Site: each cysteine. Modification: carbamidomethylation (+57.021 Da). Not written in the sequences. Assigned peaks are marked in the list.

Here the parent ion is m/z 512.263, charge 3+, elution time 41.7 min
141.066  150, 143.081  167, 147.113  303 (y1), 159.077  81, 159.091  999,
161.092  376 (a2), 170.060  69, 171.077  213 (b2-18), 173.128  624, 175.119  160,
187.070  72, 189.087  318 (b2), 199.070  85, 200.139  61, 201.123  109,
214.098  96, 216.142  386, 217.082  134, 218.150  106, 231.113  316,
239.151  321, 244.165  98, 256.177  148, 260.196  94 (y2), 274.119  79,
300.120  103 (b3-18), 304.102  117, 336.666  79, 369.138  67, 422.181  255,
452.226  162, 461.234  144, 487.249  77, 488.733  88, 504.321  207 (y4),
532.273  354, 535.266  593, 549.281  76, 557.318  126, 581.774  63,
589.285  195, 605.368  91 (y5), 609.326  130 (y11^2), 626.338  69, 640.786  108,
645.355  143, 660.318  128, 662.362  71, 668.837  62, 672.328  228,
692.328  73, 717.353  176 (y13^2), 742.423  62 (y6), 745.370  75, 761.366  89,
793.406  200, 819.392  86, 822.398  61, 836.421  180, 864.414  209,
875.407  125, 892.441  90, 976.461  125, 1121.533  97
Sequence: TSESTSSLHTPFLK, 99%
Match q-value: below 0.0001
Protein match: Proteasome assembly chaperone 1 (PSMG1, Q0P5F2)
Residues: 177-190
Taxon: Bos taurus
Observed mass: 1533.767 Da
Stretches of unproven order: S4-L8, P11-F12
Looks chimeric with: ADWWTNTAHYNR (3+, m/z 512.23): 175.119 y1 | 187.070 b2 | 452.226 y3 | 589.285 y4 | 660.318 y5 | 761.366 y6 | 875.407 y7 | 976.461 y8

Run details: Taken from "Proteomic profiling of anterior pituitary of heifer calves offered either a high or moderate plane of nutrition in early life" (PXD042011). This sample is of Bos taurus origin. Sample conditions: material: anterior pituitary; treatment: high plane of nutrition; time: 21 weeks of age. Digestion enzyme: trypsin. The measurements used Q Exactive HF as the mass spectrometer and HCD for fragmentation.